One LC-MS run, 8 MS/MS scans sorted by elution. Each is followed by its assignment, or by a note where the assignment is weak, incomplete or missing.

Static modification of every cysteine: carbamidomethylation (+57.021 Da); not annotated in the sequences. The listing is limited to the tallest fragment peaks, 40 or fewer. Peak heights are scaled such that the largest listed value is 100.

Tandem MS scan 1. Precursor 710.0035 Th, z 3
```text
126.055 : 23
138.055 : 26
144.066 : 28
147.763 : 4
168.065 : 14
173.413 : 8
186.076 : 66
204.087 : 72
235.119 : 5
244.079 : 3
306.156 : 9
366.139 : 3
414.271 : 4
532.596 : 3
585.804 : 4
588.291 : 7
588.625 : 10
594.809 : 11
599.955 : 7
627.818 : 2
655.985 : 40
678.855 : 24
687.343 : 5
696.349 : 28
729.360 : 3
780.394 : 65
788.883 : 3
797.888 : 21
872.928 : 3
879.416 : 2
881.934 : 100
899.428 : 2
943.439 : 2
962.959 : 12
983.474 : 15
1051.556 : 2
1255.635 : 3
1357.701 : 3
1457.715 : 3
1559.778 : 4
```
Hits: unknown

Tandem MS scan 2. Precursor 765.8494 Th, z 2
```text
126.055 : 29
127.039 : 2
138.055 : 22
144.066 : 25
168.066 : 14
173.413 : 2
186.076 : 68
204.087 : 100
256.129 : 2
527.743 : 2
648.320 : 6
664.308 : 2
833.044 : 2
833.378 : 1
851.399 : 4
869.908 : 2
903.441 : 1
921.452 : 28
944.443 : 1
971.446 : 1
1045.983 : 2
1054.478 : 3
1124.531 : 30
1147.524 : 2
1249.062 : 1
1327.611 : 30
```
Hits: no peptide assigned

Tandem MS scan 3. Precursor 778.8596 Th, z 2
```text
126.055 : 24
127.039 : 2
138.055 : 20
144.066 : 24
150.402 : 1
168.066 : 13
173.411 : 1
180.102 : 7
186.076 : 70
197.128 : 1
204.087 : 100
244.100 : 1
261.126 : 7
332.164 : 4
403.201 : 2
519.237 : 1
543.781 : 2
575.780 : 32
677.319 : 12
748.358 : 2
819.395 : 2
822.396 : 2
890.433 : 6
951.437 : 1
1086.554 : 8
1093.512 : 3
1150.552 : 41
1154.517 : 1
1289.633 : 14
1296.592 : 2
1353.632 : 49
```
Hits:
#1 IM[+15.9949]AAEQQTSR plus O-linked sugar of composition HexNAc2 (+406.159 Da), site not determined (good)
Peaks accounted for: y6 (748.358), y7 +A (819.395), y8 +A (890.433), y9^2 +M[+15.9949] (519.237), b2 +IM[+15.9949] (261.126), b3 +A (332.164), b4 +A (403.201), b2-64 (197.128), HexNAc fragment oxonium (138.055), HexNAc fragment oxonium (144.066), HexNAc-2H2O oxonium (168.066), HexNAc-H2O oxonium (186.076), HexNAc oxonium (204.087), Y0^2 (575.780), Y1^2 (677.319), Y0 (1150.552), Y1 (1353.632)

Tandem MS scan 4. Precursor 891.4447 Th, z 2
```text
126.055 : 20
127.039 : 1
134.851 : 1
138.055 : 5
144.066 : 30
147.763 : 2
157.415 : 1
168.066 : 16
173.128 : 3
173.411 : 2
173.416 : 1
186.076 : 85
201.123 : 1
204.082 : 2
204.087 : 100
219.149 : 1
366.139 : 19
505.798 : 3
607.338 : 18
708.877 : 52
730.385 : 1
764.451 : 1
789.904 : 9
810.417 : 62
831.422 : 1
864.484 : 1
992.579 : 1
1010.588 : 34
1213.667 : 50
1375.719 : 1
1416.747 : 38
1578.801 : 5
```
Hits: unknown

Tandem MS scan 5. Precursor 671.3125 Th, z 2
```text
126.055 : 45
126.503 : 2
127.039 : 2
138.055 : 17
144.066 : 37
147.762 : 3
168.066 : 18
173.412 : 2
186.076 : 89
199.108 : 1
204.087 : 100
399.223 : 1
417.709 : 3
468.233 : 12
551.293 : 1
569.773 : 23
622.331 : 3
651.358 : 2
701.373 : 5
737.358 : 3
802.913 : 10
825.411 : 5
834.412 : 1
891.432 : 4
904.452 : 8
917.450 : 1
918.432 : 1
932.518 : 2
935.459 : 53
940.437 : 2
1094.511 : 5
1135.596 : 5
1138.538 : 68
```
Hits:
#1 TPDATFQR plus O-linked sugar of composition HexNAc2 (+406.159 Da), site not determined (good)
Peaks accounted for: y4 (551.293), y5 +A (622.331), y6 +D (737.358), y7 +P (834.412), y7^2 (417.709), b2 +TP (199.108), HexNAc fragment oxonium (138.055), HexNAc fragment oxonium (144.066), HexNAc-2H2O oxonium (168.066), HexNAc-H2O oxonium (186.076), HexNAc oxonium (204.087), Y0^2 (468.233), Y1^2 (569.773), Y0 (935.459), Y1 (1138.538)

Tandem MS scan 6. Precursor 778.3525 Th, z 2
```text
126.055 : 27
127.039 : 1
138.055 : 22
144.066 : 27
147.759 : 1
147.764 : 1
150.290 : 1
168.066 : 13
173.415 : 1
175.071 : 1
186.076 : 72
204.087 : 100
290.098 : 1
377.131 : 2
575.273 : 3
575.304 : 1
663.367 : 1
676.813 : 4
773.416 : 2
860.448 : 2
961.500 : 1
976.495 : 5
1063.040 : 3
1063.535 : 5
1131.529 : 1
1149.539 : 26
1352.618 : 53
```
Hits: unidentified

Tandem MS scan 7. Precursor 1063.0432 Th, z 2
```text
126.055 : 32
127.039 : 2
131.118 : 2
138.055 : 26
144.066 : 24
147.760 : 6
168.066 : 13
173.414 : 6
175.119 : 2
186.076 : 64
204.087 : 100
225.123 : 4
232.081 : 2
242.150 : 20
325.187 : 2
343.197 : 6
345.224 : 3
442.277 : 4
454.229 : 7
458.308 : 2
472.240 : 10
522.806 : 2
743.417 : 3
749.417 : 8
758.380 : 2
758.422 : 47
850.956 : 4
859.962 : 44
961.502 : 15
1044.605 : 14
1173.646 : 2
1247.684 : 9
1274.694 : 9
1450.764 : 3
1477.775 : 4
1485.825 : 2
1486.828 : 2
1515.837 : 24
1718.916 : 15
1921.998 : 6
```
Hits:
#1 IQTEPTSSLTLGLR with O-linked sugar of composition HexNAc3 (+609.238 Da); the site is not settled (good)
Peaks accounted for: y1 +R (175.119), y3 +GL (345.224), y4 +L (458.308), y10 (1044.605), y10^2 (522.806), y11 +E (1173.646), y12 +T (1274.694), b2 +IQ (242.150), b3 +T (343.197), b4 +E (472.240), b2-17 (225.123), b3-18 (325.187), b4-18 (454.229), HexNAc fragment oxonium (138.055), HexNAc fragment oxonium (144.066), HexNAc-2H2O oxonium (168.066), HexNAc-H2O oxonium (186.076), HexNAc oxonium (204.087), Y0^2 (758.422), Y1^2 (859.962), Y0 (1515.837), Y1 (1718.916)

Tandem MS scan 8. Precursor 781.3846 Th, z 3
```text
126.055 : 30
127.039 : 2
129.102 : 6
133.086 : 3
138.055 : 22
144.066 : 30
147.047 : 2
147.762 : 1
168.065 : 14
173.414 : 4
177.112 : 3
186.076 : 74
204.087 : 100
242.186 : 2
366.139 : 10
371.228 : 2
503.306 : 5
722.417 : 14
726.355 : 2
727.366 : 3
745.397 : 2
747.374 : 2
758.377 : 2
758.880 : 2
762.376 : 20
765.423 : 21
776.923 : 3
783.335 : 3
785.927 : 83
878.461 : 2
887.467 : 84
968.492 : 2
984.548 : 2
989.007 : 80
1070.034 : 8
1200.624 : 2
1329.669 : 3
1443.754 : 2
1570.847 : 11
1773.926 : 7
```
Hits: unidentified

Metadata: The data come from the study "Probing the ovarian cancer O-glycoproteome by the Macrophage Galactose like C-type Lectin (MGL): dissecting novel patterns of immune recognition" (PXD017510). The biological source of the sample is Homo sapiens. The sample: strain: OVCAR-3; material: total cell lysate; genotype: COSMC knockout (SimpleCell); medium: RPMI 1640 with 10% fetal calf serum; health: ovarian cancer; extract: VVA lectin weak affinity chromatography Tn-glycopeptide enrichment. Proteins were digested with trypsin. How were the spectra acquired? On Orbitrap Fusion, using HCD.